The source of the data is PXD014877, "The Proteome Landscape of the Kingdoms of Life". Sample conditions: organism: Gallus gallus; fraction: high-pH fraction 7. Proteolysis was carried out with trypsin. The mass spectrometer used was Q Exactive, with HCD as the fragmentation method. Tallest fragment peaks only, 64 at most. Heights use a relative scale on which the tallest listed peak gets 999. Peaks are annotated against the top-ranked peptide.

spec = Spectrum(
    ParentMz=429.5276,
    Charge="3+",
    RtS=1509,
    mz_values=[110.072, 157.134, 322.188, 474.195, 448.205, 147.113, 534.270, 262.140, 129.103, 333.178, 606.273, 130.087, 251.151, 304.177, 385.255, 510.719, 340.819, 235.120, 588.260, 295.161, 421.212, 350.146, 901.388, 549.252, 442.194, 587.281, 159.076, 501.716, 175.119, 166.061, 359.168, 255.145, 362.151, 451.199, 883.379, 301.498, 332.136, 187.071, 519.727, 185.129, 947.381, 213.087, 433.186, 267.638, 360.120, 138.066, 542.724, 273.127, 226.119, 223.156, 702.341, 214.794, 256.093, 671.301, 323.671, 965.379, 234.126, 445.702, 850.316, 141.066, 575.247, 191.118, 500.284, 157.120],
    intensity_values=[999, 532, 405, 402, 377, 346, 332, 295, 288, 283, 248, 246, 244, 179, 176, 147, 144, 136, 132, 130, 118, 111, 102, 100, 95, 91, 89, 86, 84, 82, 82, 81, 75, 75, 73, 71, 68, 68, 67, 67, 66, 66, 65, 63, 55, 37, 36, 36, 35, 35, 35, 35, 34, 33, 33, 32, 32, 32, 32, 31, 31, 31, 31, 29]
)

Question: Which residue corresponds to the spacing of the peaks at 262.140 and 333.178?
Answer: Gap 71.038: alanine (A), residue mass 71.037.

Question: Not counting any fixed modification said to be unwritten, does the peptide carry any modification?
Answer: Yes, it has oxidation on M6.

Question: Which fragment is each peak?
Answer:
y1 +K	147.113
y2 +D	262.140
y3 +A	333.178
y4 +D	448.205
y5 +T	549.252
y6 +G	606.273
b2 +AL	185.129
b3 +H	322.188
b5 +PD	534.270
b5^2+	267.638
y1-H2O	129.103
y1-NH3	130.087
y6-H2O	588.260
y9-CH4SO	901.388
y9-H2O	947.381
y9-H2O^2+	474.195
y10-H2O^2+	542.724
b3-H2O	304.177
a2	157.134
int GT-H2O	141.066
int GT	159.076
int DA	187.071
int PD	213.087
int LH-CO	223.156
int HP	235.120
int LH	251.151
int HPD	350.146
int PDM(+15.99)	360.120
H immonium	110.072

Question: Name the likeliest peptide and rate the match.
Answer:
1. ALHPDM(+15.99)GTDADK | 99%